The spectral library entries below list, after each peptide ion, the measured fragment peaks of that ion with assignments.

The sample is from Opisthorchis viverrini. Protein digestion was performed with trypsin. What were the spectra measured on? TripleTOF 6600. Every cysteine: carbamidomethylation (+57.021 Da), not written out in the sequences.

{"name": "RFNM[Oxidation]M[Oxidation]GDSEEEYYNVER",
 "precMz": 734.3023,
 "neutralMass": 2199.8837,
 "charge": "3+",
 "Mz": [102.056,129.103,136.075,138.054,187.077,201.132,259.094,277.120,299.147,304.155,346.127,454.180,475.185,509.687,517.281,541.671,581.289,583.232,606.231,615.214,625.357,638.647,657.195,679.746,680.346,682.300,712.299,716.892,820.348,843.383,843.419,874.373,884.332,907.384,955.428,971.384,972.421,972.484,1008.431,1078.555,1100.430,1101.445,1101.506,1110.499,1191.610,1229.473,1267.573,1317.558,1341.489,1358.459,1358.547],
 "h": [49,19,76,58,19,19,20,19,32,30,19,19,29,19,52,22,19,19,32,29,20,19,19,32,90,39,54,19,16,49,100,22,54,16,20,49,40,78,19,16,19,52,61,16,19,59,19,19,30,22,32],
 "ion": ["immonium E","","immonium Y","","","","internal EE","","","","internal SEE","","","","y4","","","","b10-H2O++","","","","","","y5","","b5","","b7-CH4SO","","y6","","","b8-CH4SO","y7-NH3","b8","","","","","b9","","y8","","","b10","","y10","b11-NH3","",""]}
Estimated confidence: firm

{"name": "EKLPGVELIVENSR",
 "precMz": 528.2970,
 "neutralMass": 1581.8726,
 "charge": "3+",
 "Mz": [102.054,129.104,185.166,199.182,227.173,240.130,243.135,353.218,359.207,368.206,371.229,376.186,376.199,383.200,487.222,490.310,496.276,505.213,505.237,505.258,506.224,507.280,587.276,604.306,604.346,605.299,606.365,607.359,609.371,624.384,652.356,717.350,717.379,717.403,717.433,735.366,735.397,736.427,753.401,753.421,753.438,753.467,830.458,830.488,830.496,838.497,848.465,848.482,848.493,848.502,848.547,866.455,866.474,866.488,866.501,866.545,951.595,959.498,962.599,979.537,979.567,979.575,979.630,1078.666],
 "h": [6,3,4,5,4,4,4,6,4,3,7,11,5,4,3,3,8,6,50,8,5,4,4,100,10,13,5,4,4,8,6,12,17,28,6,4,21,4,18,15,8,4,7,9,4,4,11,9,5,11,4,5,6,11,32,6,6,3,4,5,8,11,6,4],
 "ion": ["a1","","","","","b2-H2O","internal EL","b3-H2O","","b7-H2O++","b3","","y3","","y4-H2O","","internal PGVEL","","y4","","","","y5-NH3","y5","b11++","","b6-H2O","","","b6","b12-H2O++","","y6","","","","b7-H2O","","","b7","","","","y7","","","","","b8-H2O","","","","","","b8","","a9","y8","","","","b9","","b10"]}
Estimated confidence: firm

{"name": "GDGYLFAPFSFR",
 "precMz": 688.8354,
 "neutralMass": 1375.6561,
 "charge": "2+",
 "Mz": [136.077,175.122,193.102,221.094,230.081,243.126,289.145,316.175,329.134,334.173,336.115,347.135,365.146,375.139,393.139,403.189,433.204,460.223,461.199,478.215,478.251,479.232,488.211,495.175,506.226,553.286,560.263,577.264,607.273,625.296,635.286,653.298,653.336,653.359,653.373,654.329,679.859,696.314,697.348,706.322,707.337,724.305,724.332,724.373,724.415,724.441,871.395,871.413,871.426,871.451,871.469,871.482,871.494,981.419,984.487,984.507,984.536,984.584,985.575,1147.564,1204.617,1358.623,1652.750],
 "h": [36,9,9,9,9,4,6,5,6,12,7,29,53,7,17,6,9,6,9,16,13,14,13,6,27,5,7,9,5,8,12,27,77,26,14,13,7,7,5,7,7,4,10,100,10,4,22,22,30,83,14,14,13,3,9,29,66,9,2,3,3,9,8],
 "ion": ["immonium Y","y1","","internal GY","b3","","","","","","","","a4","","b4","","","","","","","internal PFSF","b5-H2O","","b5","","","","","a6","b6-H2O","b6","y5","","","","","","","b7-H2O","","","b7","y6","","","","","","y7","","","","","","","y8","","","","y10","",""]}
Estimated confidence: firm

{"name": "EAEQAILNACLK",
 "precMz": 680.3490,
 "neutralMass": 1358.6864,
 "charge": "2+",
 "Mz": [102.055,129.082,136.078,173.094,183.074,187.107,240.107,243.138,258.112,312.119,329.149,347.167,348.178,420.233,424.229,440.172,458.187,483.222,491.260,506.788,511.214,529.230,572.263,601.307,605.304,613.302,624.306,642.317,705.350,718.396,719.424,723.354,729.346,757.411,810.395,818.392,831.347,831.463,831.510,849.366,852.938,857.405,890.438,902.485,902.528,903.574,912.369,922.461,980.526,1013.528,1030.551,1030.619,1141.642,1159.610,1230.658,1443.737,1542.792],
 "h": [18,14,14,19,14,16,19,18,22,18,45,14,15,14,22,36,32,14,36,13,68,36,15,41,50,27,23,28,9,100,14,10,10,9,9,9,9,86,50,9,14,9,14,36,73,14,9,15,8,14,27,9,9,9,9,13,12],
 "ion": ["a1","","","a2","b2-H2O","","","","","b3-H2O","","","","y3","","b4-H2O","b4","","y4","","b5-H2O","b5","","","y5","","b6-H2O","b6","","y6","","","","","","","","y7","","","","","","","y8","","","b9-H2O","","y9-NH3","y9","","","y10","y11","",""]}
Estimated confidence: firm

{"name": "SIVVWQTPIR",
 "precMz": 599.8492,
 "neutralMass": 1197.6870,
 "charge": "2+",
 "Mz": [103.040,120.085,136.074,173.128,175.111,183.129,199.147,201.124,233.162,255.171,300.188,300.200,371.274,373.235,381.257,385.258,391.210,399.258,435.235,450.264,470.234,476.264,486.309,499.791,499.831,504.225,550.271,585.355,614.331,614.376,615.362,654.296,667.378,679.303,690.347,692.314,697.328,727.351,733.379,778.405,792.420,800.411,800.445,800.470,800.494,800.516,843.332,860.351,860.391,899.476,899.494,899.518,899.543,899.570,913.475,939.455,971.438,996.436,998.563,998.609,1007.421,1100.631,1102.518,1165.548],
 "h": [5,7,7,29,5,7,14,52,5,7,14,27,7,5,9,8,5,7,6,5,7,5,26,14,7,5,5,5,7,29,20,6,6,16,7,6,10,9,9,10,9,22,100,21,10,7,7,10,10,19,32,34,26,7,7,7,5,5,53,26,10,7,7,5],
 "ion": ["","","","a2","","","","b2","","","b3","","","","","y3","","b4","","y7++","","","y4","y8++","","","","","","","","","","","","","","","","","","","y6","","","","","","","","","y7","","","","","","","y8","","","","",""]}
Estimated confidence: firm